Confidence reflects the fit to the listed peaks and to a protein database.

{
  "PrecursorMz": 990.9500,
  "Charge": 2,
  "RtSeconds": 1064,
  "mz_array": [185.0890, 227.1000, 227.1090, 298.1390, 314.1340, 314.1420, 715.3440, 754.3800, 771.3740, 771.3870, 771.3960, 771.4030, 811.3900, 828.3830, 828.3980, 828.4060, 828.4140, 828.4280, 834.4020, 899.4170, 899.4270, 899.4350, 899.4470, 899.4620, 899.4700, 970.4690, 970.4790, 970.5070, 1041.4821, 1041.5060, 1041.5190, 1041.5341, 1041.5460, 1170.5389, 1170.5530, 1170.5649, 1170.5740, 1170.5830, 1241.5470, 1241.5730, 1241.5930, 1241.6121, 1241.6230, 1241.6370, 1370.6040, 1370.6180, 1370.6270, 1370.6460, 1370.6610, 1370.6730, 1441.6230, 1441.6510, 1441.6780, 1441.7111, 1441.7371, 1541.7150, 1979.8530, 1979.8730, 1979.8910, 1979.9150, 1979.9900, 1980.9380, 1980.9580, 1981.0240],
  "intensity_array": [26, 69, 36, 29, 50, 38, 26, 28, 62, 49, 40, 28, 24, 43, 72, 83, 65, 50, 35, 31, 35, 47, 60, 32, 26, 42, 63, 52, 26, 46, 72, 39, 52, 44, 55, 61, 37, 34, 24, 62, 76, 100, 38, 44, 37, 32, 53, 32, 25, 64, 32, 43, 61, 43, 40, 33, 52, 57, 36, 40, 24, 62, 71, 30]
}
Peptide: SPEPEAEAEAAAGPGPCERL
How sure: 99%
Molecular formula: C82H129N23O32S; Precursor mass error: -2.0 ppm; Intensity explained: 24%; Bond coverage: 11 of 19; Protein match: Sequestosome-1 (SQSTM1, Q13501); Position in protein: 28-47; Organism: Homo sapiens; Precursor neutral mass: 1979.885 Da
Peak assignments: 185.09 b2+, 298.14 int(PEA), 314.13 b3+, 771.39 y7+, 811.39 y8-NH3+, 828.41 y8+, 834.40 y17++, 899.44 y9+, 970.48 y10+, 1041.52 y11+, 1170.55 y12+, 1241.59 y13+, 1370.65 y14+, 1441.68 y15+

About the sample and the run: Sampled organism(s): Homo sapiens. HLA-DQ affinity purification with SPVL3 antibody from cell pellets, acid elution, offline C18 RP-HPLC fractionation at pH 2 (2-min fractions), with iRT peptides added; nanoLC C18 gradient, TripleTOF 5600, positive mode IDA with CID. Recorded for this sample: run type: fraction series; strain: IHW09090; material: HLA-homozygous B lymphoblastoid cells; medium: RPMI with 15% fetal bovine serum and sodium pyruvate; extract: HLA-DQ-bound peptides (SPVL3 antibody affinity eluate); fraction: RP-HPLC fraction 20. Keep in mind that nobody digested this sample with a protease before measuring it. The mass spectrometer was TripleTOF 5600.